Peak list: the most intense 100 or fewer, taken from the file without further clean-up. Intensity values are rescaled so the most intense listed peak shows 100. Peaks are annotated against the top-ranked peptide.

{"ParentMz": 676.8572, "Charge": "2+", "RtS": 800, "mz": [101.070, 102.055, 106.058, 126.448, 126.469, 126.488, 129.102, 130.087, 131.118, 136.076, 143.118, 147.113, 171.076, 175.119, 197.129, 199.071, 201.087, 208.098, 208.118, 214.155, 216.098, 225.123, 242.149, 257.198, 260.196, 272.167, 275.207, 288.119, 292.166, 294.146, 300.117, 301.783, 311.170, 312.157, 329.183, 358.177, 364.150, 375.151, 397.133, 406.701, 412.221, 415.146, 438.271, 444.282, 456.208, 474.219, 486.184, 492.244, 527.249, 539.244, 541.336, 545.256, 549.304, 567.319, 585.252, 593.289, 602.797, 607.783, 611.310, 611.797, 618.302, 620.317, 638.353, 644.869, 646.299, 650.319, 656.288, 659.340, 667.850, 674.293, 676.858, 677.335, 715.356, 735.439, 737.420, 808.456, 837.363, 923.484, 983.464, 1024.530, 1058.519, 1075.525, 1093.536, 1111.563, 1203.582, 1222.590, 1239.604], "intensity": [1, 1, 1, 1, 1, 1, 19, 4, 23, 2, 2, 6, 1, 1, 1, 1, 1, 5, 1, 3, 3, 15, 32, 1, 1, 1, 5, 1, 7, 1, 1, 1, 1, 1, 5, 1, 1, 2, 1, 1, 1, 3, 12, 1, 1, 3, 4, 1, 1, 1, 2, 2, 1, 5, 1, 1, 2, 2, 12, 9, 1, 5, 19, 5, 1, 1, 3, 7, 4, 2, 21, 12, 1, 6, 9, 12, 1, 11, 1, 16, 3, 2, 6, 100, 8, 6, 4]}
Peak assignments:
immonium Q 101.070
immonium E 102.055
y1-H2O 129.102
y1-NH3 130.087
immonium Y 136.076
y1 147.113
int(AE) 201.087
a2 214.155
int(QS) 216.098
b2-NH3 225.123
b2 242.149
y2-H2O 257.198
y2 275.207
int(TDA) 288.119
int(YK) 292.166
b3-H2O 311.170
b3-NH3 312.157
b3 329.183
int(AEY) 364.150
int(STDA) 375.151
b4-H2O 412.221
y3 438.271
int(AEYK) 492.244
b5-H2O 527.249
b5 545.256
y4-H2O 549.304
y4 567.319
y11-H2O++ 611.310
y11-NH3++ 611.797
y11++ 620.317
y5 638.353
p-H2O++ 667.850
p++ 676.858
b7 715.356
y6 737.420
y7 808.456
y8 923.484
y9 1024.530
y10 1111.563
y11-NH3 1222.590
Likeliest peptide: IQSTDAVAEYKK
Assignment confidence: 99%
Mods: none
Error: +1.1 ppm
Share of listed intensity explained: 74%
Backbone bonds with an ion: 11 of 11
Source protein: Phosphopantothenate-cysteine ligase (SMACR_05243, A0A8S8ZTD0)
Location: 210-221
Protein's organism: Sordaria macrospora
Order taken from the database: none
Likely co-fragmented peptide: KAAAM(+15.99)EPPPPSLK, 2+, precursor 676.87. Ions: y2 260.196, y4 444.282, y5 541.336, y7 735.439, b11 1093.536

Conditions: The sample is from Sordaria macrospora. Proteins were digested with trypsin.